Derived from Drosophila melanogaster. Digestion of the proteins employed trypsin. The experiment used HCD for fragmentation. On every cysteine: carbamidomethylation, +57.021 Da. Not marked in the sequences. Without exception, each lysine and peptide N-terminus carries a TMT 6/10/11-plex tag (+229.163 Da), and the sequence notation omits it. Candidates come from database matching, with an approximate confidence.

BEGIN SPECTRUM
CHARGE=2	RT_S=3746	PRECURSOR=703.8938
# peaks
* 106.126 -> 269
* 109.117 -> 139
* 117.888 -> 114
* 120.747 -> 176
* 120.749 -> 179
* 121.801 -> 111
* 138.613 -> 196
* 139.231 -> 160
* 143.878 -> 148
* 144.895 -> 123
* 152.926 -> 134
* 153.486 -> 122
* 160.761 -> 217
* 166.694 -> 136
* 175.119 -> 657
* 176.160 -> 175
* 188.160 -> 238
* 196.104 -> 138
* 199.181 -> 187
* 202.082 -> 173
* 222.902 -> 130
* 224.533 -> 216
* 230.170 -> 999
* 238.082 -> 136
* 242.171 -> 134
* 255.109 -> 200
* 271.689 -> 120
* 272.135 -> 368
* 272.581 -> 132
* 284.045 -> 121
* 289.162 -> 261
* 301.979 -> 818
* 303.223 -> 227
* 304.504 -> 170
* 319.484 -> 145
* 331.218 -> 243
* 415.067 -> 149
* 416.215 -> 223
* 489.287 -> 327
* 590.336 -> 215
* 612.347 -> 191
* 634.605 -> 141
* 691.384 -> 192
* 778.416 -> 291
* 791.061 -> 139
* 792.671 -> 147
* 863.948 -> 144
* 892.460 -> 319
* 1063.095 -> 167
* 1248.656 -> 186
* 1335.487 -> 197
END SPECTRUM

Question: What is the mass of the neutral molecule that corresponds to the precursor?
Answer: 1405.773 Da [(m/z − 1.00728) × 2].

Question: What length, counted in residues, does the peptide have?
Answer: Length: 11 residues.

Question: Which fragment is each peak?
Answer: 175.119 y1 | 230.170 intact tag | 272.135 y2-17 | 289.162 y2 | 303.223 a1 | 331.218 b1 | 416.215 internal-TSNL | 489.287 b3 | 590.336 b4 | 612.347 y5-17 | 691.384 b5 | 778.416 b6 | 892.460 b7

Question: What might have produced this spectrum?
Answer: TASTTSNLLNR
Estimated confidence: secure, 99%